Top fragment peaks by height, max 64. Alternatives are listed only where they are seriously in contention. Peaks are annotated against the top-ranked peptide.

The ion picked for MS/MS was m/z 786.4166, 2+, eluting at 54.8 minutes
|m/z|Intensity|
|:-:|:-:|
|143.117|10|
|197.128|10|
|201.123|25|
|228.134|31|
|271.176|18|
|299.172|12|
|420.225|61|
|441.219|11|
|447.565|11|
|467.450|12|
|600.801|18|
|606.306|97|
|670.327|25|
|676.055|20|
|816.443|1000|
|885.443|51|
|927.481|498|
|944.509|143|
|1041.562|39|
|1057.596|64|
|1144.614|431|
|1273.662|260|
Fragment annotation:
420.225 → y3 +C[+57.0215]LK
606.306 → y4 +W
816.443 → y6 +PL
944.509 → y7 +Q
1057.596 → y8 +I
1144.614 → y9 +S
1273.662 → y10 +E
228.134 → b3 +GIG
299.172 → b4 +A
927.481 → y7-NH3
143.117 → a2
271.176 → a4
201.123 → internal-SI
Candidate: GIGAESIQPLWC[+57.0215]LK [0.99]
Chemical formula: C71H114N18O20S | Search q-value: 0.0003

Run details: enzyme=trypsin. The mass spectrometer was Q Exactive.